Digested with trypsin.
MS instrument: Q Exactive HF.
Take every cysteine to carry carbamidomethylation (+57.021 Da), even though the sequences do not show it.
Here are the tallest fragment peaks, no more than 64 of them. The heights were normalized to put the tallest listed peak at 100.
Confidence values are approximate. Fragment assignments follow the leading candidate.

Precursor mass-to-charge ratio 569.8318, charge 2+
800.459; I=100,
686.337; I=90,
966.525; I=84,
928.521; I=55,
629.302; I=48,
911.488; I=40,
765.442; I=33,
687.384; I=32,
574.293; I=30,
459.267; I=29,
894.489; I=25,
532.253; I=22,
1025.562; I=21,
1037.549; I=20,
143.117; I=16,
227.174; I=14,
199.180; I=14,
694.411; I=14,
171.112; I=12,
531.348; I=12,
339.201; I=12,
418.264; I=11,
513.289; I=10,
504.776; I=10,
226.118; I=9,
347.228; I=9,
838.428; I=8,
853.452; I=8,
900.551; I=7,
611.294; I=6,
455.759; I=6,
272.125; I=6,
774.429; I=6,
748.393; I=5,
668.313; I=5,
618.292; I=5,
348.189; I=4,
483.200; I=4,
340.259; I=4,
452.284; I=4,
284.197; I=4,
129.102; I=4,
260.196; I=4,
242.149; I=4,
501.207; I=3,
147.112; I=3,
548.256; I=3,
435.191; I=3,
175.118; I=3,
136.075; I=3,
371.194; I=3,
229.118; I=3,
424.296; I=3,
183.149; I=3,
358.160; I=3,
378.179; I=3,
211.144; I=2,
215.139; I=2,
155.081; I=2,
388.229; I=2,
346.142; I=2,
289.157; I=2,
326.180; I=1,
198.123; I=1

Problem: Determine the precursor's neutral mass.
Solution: (m/z − 1.00728) × 2 = 1137.649 Da.

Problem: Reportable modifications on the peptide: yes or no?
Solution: Modifications to report: none.

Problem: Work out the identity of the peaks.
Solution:
175.118 → y1 +R
289.157 → y2 +N
388.229 → y3 +V
459.267 → y4 +A
574.293 → y5 +D
800.459 → y7 +LI
928.521 → y8 +Q
1025.562 → y9 +P
513.289 → y9²⁺
211.144 → b2 +LP
339.201 → b3 +Q
452.284 → b4 +L
911.488 → y8-NH3
455.759 → y8-H2O²⁺
504.776 → y9-NH3²⁺
183.149 → a2

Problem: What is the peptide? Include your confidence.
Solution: LPQLIDAVNR
Reliability: 99%

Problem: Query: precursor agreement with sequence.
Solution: m/z (calc) = 569.8326; error = -1.4 ppm.

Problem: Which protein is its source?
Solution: Phospho-2-dehydro-3-deoxyheptonate aldolase (PPAR00522_LOCUS17952, A0A7S0YNX8, Polytomella parva), residues 386 to 395 (not unique: other genes encoding it, 1).